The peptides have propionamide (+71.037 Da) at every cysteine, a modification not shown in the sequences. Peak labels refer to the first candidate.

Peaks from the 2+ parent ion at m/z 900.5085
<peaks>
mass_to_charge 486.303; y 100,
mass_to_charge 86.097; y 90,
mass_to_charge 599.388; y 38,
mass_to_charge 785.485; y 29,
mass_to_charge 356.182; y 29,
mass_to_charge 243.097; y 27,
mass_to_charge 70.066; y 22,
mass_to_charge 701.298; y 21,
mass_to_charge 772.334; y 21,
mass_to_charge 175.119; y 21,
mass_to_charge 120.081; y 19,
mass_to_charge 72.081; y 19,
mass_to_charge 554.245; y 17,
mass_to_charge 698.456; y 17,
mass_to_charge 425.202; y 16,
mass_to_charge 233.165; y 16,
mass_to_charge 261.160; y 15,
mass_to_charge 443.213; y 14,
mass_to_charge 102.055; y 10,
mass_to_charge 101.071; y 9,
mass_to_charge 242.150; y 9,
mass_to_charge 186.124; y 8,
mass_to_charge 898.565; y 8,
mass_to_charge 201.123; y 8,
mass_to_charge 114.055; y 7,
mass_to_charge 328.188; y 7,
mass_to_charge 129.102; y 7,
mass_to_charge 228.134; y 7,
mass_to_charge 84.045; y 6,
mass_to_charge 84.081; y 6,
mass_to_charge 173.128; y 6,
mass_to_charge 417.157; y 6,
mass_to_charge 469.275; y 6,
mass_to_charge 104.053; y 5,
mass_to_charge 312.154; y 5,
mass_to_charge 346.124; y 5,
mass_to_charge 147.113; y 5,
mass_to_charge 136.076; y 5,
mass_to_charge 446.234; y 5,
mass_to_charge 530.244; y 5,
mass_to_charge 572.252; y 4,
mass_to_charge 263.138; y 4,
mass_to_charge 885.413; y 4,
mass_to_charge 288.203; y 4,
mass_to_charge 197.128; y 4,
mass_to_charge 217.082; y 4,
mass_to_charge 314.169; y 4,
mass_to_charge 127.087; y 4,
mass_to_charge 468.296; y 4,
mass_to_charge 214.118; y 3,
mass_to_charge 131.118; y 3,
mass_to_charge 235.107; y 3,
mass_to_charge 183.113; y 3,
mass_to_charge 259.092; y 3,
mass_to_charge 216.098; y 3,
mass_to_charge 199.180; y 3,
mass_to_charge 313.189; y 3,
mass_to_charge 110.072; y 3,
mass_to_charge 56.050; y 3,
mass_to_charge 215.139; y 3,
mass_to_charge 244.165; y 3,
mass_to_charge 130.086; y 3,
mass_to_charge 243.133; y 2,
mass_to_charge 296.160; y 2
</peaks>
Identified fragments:
175.119: y1
261.160: b2
486.303: b4
599.388: b5
468.296: b4-H2O
469.275: b4-NH3
233.165: a2
70.066: imm(P)
72.081: imm(V)
84.045: imm(E-H2O)
84.081: imm(K-NH3)
86.097: imm(L/I)
101.071: imm(Q)
102.055: imm(E)
120.081: imm(F)
Peptide candidates:
1) FLKPIIPNFVAQGAER | 0.30
2) TLPPLNGGQSRRSFLR as its M+1 isotope | 0.05
Observed mass: 1799.002 Da

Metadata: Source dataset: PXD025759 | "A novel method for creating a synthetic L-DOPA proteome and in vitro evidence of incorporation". In terms of species, the sample is from Homo sapiens. Sample conditions: strain: SH-SY5Y; material: cell lysate tryptic digest (pooled, untreated cells); treatment: none (unconverted control digest); dose: none. The proteins had been digested by trypsin. The data come from Q Exactive.